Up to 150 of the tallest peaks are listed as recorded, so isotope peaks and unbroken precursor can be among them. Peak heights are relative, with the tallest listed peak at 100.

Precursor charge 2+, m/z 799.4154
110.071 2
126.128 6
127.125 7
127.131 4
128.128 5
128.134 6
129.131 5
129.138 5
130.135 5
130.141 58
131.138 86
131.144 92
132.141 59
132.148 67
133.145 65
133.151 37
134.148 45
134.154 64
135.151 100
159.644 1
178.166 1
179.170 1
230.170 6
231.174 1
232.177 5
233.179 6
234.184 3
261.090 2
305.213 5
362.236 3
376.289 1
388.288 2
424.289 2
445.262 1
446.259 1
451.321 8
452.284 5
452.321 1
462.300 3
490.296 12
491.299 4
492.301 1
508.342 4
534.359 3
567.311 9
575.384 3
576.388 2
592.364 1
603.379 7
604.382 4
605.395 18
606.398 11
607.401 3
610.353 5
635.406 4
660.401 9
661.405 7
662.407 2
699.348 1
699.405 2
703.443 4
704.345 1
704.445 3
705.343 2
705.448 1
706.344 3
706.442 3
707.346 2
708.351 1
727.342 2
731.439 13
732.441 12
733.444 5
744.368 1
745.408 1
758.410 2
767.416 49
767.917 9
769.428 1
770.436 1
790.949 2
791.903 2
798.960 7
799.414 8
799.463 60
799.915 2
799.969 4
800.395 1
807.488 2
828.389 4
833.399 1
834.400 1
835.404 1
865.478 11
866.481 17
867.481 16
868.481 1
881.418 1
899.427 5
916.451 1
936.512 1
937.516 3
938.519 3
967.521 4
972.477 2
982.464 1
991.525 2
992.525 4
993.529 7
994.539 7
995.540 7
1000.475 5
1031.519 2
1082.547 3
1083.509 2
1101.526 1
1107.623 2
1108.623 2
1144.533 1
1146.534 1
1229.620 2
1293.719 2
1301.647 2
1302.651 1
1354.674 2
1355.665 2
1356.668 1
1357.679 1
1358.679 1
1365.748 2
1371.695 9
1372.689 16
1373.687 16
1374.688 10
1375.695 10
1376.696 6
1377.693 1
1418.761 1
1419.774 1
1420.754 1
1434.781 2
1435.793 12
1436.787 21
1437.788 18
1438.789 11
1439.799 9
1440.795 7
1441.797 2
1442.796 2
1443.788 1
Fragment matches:
reporter: 126.13
reporter: 127.13
reporter: 127.13
reporter: 128.13
reporter: 128.13
reporter: 129.13
reporter: 129.14
reporter: 130.14
reporter: 130.14
reporter: 131.14
reporter: 131.14
reporter: 132.14
reporter: 132.15
reporter: 133.15
reporter: 133.15
reporter: 134.15
reporter: 134.15
reporter: 135.15
tag ion: 305.21
a1: 424.29
y1: 451.32
b1: 452.28
y1 13C: 452.32
y2-CH4SO: 534.36
b2: 567.31
y3-CH4SO: 635.41
a3: 699.35
y3: 699.41
y4-CH4SO: 706.44
b3: 727.34
prec-CH4SO++: 767.42
prec-CH4SO++ 13C: 767.92
prec++: 799.41
prec++ 13C: 799.92
a4: 800.40
y5-CH4SO: 807.49
b4: 828.39
b5-H2O: 881.42
b5: 899.43
y6-CH4SO: 967.52
a6: 972.48
b6-H2O: 982.46
b6: 1000.48
y6: 1031.52
y7-CH4SO: 1082.55
b7-CH4SO: 1083.51
Assignment: [TMTpro]-FDC[Carbamidomethyl]TATM[Oxidation]K[TMTpro] (strong, 90%)
Formula: C56[13C]14H114N12[15N]4O21S2
Calculated monoisotopic mass: 1596.8137 Da
Precursor mass error: +1.6 ppm
Precursor neutral mass: 1596.816 Da
Peptide ends: one end was not made by the enzyme
Order taken from the database: none

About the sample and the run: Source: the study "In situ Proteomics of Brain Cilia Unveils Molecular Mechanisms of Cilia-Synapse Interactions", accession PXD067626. The specimen is from Mus musculus. Proteolysis: trypsin. MS/MS fragmentation: HCD.